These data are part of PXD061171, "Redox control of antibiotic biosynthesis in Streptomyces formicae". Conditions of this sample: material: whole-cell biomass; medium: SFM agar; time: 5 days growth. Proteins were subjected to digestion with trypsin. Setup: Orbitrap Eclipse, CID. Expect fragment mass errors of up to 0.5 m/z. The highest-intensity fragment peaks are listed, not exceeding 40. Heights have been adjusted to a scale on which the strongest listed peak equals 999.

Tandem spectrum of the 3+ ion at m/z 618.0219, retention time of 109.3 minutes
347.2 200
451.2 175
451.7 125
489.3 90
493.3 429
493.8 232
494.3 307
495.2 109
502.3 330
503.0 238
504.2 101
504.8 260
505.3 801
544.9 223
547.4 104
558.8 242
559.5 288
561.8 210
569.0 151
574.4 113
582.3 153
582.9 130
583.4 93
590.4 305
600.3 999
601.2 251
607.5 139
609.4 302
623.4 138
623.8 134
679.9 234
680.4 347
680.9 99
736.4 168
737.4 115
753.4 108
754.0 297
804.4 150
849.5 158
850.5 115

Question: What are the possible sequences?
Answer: (tmtpro)-QALVDTALELFTAR
Assignment confidence: very strong

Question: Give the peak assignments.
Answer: 347.2 = y3, 493.3 = b7-H2O(2+), 494.3 = y4, 495.2 = y4+i, 502.3 = b7(2+), 558.8 = b8(2+), 569.0 = y10(2+), 590.4 = y5-NH3, 607.5 = y5, 623.4 = b9(2+), 679.9 = b10(2+), 736.4 = y6, 753.4 = b11(2+), 849.5 = y7

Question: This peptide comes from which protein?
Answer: Transcriptional regulator, TetR family (KY5_3507, A0A291QAM5), residues 32 to 45.

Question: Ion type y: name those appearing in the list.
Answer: y3, y4, y5, y6, y7 and y10.

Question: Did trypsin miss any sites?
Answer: Count: 0.

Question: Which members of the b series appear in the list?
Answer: b7, b8, b9, b10 and b11.